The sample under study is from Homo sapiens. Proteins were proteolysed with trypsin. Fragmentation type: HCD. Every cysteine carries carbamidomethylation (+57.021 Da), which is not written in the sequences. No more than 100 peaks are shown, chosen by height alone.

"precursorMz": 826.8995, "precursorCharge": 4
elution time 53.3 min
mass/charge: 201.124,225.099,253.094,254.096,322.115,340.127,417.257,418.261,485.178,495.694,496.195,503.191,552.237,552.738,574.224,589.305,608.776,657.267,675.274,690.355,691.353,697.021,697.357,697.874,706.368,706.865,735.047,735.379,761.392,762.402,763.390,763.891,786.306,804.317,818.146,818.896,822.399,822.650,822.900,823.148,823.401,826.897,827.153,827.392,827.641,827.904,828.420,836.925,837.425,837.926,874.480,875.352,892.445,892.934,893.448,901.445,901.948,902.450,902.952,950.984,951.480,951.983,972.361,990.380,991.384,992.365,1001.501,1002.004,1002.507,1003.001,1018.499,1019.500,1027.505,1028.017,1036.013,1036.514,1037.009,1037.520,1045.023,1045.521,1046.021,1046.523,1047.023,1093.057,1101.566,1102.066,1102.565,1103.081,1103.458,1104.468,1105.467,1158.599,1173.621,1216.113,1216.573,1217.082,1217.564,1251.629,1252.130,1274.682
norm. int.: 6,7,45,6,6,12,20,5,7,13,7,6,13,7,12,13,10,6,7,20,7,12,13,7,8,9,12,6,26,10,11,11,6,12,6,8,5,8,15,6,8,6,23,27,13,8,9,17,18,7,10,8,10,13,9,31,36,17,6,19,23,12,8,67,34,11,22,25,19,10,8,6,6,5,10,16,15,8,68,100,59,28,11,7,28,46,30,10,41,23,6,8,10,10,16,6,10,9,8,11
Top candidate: DHSYATEADIISTVEFNHTGELLATGDKGGR, probability 99%
Mods: none | Molecular formula: C141H218N40O52 | Monoisotopic mass: 3303.5644 Da | Protein match: Serine/threonine-protein phosphatase 2A 55 kDa regulatory subunit B beta isoform (PPP2R2B, Q00005) | Protein's organism: Homo sapiens
Peak labels: {"1045.521": "y20++ M+1", "1045.023": "y20++", "990.380": "b9", "1046.021": "y20++ M+2", "1102.066": "y21++ M+1", "253.094": "b2", "1103.458": "b10", "901.948": "y17++ M+1", "991.384": "b9 M+1", "901.445": "y17++", "1102.565": "y21++ M+2", "1046.523": "y20++ M+3", "1101.566": "y21++", "761.392": "y8", "1002.004": "y19++ M+1", "827.153": "prec++++ M+1", "951.480": "y18++ M+1", "1104.468": "b10 M+1", "1001.501": "y19++", "417.257": "y4", "690.355": "y7", "950.984": "y18++", "1002.507": "y19++ M+2", "837.425": "y16++ M+1", "836.925": "y16++", "902.450": "y17++ M+2", "1036.514": "y20-NH3++", "1037.009": "y20-NH3++ M+1", "822.900": "prec-NH3++++ M+1", "552.237": "b10++", "495.694": "b9++", "892.934": "y17-NH3++", "589.305": "y6", "697.357": "y20+++ M+1", "574.224": "b5", "804.317": "b7", "340.127": "b3", "951.983": "y18++ M+2", "697.021": "y20+++", "763.390": "y15++", "1274.682": "y13", "763.891": "y15++ M+1", "1036.013": "y20-H2O++", "874.480": "y9", "1173.621": "y12", "608.776": "b11++", "892.445": "y17-H2O++", "762.402": "y8 M+1", "1003.001": "y19++ M+3", "706.865": "y14++ M+1", "823.401": "prec-NH3++++ M+3", "972.361": "b9-H2O", "875.352": "b8", "822.650": "prec-NH3++++", "1037.520": "y20-NH3++ M+2", "706.368": "y14++", "1093.057": "y21-NH3++", "552.738": "b10++ M+1", "691.353": "y7 M+1", "675.274": "b6", "485.178": "b4-H2O", "837.926": "y16++ M+2", "225.099": "a2", "496.195": "b9++ M+1", "826.897": "prec++++", "1105.467": "b10 M+2", "786.306": "b7-H2O", "201.124": "internal-IS", "823.148": "prec-NH3++++ M+2", "902.952": "y17++ M+3", "254.096": "b2 M+1", "322.115": "b3-H2O", "657.267": "b6-H2O", "503.191": "b4", "418.261": "y4 M+1", "822.399": "prec-H2O++++"}